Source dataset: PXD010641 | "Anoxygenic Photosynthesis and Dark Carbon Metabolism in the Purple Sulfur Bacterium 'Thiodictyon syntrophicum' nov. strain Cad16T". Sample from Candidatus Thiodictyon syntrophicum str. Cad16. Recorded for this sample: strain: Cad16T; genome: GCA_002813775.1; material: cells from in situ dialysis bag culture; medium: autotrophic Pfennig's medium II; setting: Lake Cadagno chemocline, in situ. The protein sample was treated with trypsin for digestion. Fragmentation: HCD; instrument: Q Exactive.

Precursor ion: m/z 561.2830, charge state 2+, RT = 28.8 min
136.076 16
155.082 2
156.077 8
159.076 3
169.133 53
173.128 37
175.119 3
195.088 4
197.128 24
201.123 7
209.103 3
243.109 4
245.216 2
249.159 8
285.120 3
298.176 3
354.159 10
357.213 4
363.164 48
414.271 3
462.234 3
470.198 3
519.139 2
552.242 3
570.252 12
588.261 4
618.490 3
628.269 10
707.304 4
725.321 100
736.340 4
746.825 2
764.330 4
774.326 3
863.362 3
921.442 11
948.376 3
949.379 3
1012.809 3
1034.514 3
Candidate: TVPVPGTGGAEH (confident)
Formula: C48H76N14O17
Monoisotopic mass: 1120.5513 Da
Precursor error: +0.1 ppm
Intensity explained: 76%
Bonds covered: 7 of 11
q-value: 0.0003
From protein: Glucans biosynthesis glucosyltransferase H (THSYN_12905, A0A2K8U845)
Taxon: Candidatus Thiodictyon
Matched peaks: 725.321: y8; 169.133: int(VP-CO); 363.164: y8^2; 173.128: a2; 197.128: int(VP); 921.442: y10; 628.269: y7; 354.159: y8-H2O^2; 156.077: y1; 201.123: b2; 707.304: y8-H2O; 159.076: int(GT); 298.176: b3; 470.198: y5; 285.120: y2; 155.082: int(PG)